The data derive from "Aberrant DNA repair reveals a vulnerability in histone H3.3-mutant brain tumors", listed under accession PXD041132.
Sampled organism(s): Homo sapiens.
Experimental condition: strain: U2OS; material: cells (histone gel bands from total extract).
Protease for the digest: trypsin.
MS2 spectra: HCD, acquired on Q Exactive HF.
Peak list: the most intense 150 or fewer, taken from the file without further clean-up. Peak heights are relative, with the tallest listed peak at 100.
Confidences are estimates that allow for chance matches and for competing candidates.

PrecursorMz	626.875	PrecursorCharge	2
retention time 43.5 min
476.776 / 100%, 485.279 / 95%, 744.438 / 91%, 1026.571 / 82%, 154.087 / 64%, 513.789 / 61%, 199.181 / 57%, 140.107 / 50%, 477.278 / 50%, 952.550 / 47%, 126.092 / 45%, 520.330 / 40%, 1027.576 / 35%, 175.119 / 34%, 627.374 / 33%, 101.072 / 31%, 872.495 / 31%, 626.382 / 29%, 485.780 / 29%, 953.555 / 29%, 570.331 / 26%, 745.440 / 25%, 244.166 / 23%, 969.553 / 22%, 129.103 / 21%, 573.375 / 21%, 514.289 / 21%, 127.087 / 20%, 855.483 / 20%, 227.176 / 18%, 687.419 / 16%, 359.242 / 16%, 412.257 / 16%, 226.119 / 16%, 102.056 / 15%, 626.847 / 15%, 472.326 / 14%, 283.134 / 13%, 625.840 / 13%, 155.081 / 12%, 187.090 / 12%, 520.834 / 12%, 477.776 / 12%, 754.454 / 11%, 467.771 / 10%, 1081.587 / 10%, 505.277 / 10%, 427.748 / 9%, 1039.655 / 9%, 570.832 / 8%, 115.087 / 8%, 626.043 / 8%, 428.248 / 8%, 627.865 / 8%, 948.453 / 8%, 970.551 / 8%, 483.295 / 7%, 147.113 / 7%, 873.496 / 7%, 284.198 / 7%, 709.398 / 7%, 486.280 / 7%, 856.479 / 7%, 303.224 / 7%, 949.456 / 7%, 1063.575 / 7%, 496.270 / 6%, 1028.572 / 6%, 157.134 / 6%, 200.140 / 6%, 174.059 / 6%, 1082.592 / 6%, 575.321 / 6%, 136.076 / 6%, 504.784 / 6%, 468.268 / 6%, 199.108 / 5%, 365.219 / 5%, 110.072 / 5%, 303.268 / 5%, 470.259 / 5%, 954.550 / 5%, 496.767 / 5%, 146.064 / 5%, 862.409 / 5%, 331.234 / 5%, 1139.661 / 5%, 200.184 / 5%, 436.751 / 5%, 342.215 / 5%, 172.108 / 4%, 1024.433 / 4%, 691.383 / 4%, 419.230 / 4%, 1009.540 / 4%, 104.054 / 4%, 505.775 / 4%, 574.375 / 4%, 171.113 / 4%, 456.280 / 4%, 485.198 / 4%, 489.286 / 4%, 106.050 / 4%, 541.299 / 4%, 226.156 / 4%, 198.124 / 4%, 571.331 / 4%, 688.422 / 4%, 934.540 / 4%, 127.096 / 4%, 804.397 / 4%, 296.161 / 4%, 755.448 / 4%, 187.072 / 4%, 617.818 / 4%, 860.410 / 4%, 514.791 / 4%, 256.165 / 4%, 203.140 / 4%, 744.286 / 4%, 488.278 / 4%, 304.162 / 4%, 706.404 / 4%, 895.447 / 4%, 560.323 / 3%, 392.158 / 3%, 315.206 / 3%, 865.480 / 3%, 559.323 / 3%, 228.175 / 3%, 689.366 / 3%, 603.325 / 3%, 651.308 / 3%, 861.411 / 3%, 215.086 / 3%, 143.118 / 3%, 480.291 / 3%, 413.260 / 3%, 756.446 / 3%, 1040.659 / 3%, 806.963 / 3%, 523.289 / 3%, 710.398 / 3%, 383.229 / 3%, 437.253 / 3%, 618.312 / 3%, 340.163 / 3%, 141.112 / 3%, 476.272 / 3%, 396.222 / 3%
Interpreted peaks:
mz,ion
175.119,y1 +R
359.242,y2 +K(prop)
472.326,y3 +I
573.375,y4 +T
687.419,y5 +N
744.438,y6 +G
872.495,y7 +Q
436.751,y7 2+
969.553,y8 +P
485.279,y8 2+
1026.571,y9 +G
513.789,y9 2+
1139.661,y10 +L
570.331,y10 2+
227.176,b2 +IL
284.198,b3 +G
342.215,y2-NH3
427.748,y7-H2O 2+
476.272,y8-H2O 2+
1009.540,y9-NH3
504.784,y9-H2O 2+
505.277,y9-NH3 2+
199.181,a2
127.087,int. GP-CO
143.118,int. LG-CO
155.081,int. GP
171.113,int. LG
198.124,int. PQ-CO
226.119,int. PQ
340.163,int. GPQG
396.222,int. LGPQ
101.072,imm. Q
200.184,a2 isotope
428.248,y7-H2O 2+ isotope
437.253,y7 2+ isotope
485.780,y8 2+ isotope
486.280,y8 2+ 2nd isotope
505.775,y9-NH3 2+ isotope
514.289,y9 2+ isotope
514.791,y9 2+ 2nd isotope
570.832,y10 2+ isotope
571.331,y10 2+ 2nd isotope
574.375,y4 isotope
688.422,y5 isotope
745.440,y6 isotope
873.496,y7 isotope
970.551,y8 isotope
1027.576,y9 isotope
1028.572,y9 2nd isotope
Likeliest peptide: ILGPQGNTIK(prop)R
Estimated probability: 90%
Mods: propionylation on K10
Formula: C55H97N17O16
Explained intensity: 47%
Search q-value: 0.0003
Protein's organism: Homo sapiens
Measured neutral mass: 1251.735 Da
Order taken from the database: none